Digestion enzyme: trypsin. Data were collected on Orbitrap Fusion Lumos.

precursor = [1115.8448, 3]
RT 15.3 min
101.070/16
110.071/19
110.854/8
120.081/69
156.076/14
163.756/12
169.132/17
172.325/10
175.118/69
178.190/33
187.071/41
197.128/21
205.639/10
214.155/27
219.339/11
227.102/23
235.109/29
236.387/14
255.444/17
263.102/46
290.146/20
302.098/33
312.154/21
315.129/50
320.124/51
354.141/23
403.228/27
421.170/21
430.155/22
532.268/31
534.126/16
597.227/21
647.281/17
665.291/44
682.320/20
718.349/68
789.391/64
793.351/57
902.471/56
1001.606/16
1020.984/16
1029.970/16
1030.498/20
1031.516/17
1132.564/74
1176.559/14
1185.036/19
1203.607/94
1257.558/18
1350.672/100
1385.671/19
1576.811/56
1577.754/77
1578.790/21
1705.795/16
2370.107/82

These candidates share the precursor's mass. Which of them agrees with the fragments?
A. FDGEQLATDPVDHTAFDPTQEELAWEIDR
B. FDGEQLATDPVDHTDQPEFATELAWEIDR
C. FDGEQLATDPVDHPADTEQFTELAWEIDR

Candidate B. The b and y ions that match come to 11 for A, 14 for B and 12 for C.

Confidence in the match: 99%
Annotation: 1350.672 (y11), 1203.607 (y10), 1132.564 (y9), 175.118 (y1), 120.081 (immonium F), 718.349 (y5), 789.391 (y6), 902.471 (y7), 320.124 (b3), 315.129 (int. GEQ), 263.102 (b2), 665.291 (int. PVDHTD), 187.071 (int. GE), 302.098 (int. DGE), 532.268 (y4), 235.109 (a2), 403.228 (y3), 354.141 (int. DHT), 227.102 (int. PE), 430.155 (int. DGEQ), 197.128 (int. PV), 312.154 (int. DPV), 290.146 (y2), 110.071 (immonium H), 1185.036 (y20^2), 169.132 (int. PV-28), 1031.516 (y8), 1020.984 (y17-17^2), 101.070 (immonium Q), 1176.559 (y20-17^2)